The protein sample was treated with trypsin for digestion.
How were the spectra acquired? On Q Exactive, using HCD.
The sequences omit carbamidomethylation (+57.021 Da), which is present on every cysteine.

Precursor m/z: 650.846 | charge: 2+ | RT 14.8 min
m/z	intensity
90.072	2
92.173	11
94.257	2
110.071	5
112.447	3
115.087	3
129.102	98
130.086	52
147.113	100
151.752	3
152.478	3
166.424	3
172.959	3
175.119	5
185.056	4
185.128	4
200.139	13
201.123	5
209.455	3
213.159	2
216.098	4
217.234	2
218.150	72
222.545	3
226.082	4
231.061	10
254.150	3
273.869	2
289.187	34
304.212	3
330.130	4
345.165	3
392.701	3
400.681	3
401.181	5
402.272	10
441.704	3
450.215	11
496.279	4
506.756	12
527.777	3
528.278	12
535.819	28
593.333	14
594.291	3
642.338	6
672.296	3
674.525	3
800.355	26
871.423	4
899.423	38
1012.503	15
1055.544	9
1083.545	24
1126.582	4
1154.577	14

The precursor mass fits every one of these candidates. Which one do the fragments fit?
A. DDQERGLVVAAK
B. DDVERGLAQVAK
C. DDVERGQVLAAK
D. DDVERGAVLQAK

C - DDVERGQVLAAK. Matched b and y ions by option: 10 for A, 9 for B, 17 for C and 9 for D.

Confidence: 99%
Assignments: y1 at 147.113; y1-H2O at 129.102; y2 at 218.150; y1-NH3 at 130.086; b8 at 899.423; y3 at 289.187; y10^2 at 535.819; b7 at 800.355; b10 at 1083.545; b9 at 1012.503; y11^2 at 593.333; b11 at 1154.577; y2-H2O at 200.139; b9^2 at 506.756; b8^2 at 450.215; y4 at 402.272; b2 at 231.061; a10 at 1055.544; precursor-NH3^2 at 642.338; y2-NH3 at 201.123; b3 at 330.130; internal-LA at 185.128; a11 at 1126.582; a8 at 871.423; b7^2 at 400.681; b8-NH3^2 at 441.704; b6 at 672.296; internal-VL at 213.159